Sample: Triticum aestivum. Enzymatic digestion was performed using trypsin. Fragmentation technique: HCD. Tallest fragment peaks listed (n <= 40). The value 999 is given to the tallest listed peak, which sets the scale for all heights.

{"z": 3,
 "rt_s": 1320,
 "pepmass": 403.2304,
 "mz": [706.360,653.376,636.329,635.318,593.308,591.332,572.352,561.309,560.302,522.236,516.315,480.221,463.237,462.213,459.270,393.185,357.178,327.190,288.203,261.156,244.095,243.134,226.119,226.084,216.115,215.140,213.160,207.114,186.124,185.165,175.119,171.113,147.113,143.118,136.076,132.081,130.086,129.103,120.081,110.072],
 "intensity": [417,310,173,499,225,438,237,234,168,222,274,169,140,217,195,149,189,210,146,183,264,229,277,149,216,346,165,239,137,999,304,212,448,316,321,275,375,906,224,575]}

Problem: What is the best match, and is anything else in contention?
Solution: VLENVHIAANK (99%)

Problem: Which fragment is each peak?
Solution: 147.11 is y1 +K; 261.16 is y2 +N; 516.32 is y5 +IAA; 653.38 is y6 +H; 327.19 is y6++; 213.16 is b2 +VL; 129.10 is y1-H2O; 130.09 is y1-NH3; 185.17 is a2; 357.18 is int(LEN); 480.22 is int(ENVH); 110.07 is Imm-H

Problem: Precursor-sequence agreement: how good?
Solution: The error is -2.2 ppm relative to the theoretical m/z of 403.2313.

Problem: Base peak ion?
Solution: The ion a2 accounts for m/z 185.165: the first 2 residues (VL), charge 1+, minus CO.